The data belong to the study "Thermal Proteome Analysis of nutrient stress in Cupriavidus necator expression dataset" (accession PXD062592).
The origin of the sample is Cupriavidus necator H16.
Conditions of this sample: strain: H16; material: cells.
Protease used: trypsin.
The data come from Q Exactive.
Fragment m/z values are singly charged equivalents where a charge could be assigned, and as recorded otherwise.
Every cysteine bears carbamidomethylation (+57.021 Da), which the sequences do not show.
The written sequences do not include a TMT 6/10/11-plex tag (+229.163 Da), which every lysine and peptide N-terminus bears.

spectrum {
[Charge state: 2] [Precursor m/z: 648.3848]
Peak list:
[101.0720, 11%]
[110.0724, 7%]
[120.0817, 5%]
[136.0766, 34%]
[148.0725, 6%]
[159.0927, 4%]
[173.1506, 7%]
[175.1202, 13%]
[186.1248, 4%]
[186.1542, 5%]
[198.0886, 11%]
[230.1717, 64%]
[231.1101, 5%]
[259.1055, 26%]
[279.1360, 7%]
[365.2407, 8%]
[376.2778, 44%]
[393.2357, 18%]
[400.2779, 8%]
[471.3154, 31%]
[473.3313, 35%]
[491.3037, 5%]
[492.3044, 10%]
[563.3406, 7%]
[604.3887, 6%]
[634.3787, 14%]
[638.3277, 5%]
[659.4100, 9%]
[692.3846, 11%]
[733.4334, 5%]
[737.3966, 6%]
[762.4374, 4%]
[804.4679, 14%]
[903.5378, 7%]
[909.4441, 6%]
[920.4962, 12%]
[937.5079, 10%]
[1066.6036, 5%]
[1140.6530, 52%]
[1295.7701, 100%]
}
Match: YVAEIDK - 0.99
PTMs: only the fixed ones
Calculated mass: 1294.7538 Da
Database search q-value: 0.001
From protein: Ribosome-recycling factor (frr, Q0KA19)
Species: Cupriavidus necator
Measured neutral mass: 1294.755 Da
Fragment ions:
| m/z | ion |
|---|---|
| 376.2778 | y1 |
| 491.3037 | y2 |
| 604.3887 | y3 |
| 733.4334 | y4 |
| 804.4679 | y5 |
| 903.5378 | y6 |
| 393.2357 | b1 |
| 492.3044 | b2 |
| 563.3406 | b3 |
| 692.3846 | b4 |
| 920.4962 | b6 |
| 365.2407 | a1 |
| 1295.7701 | p |
| 136.0766 | Y immonium |
| 230.1717 | intact tag |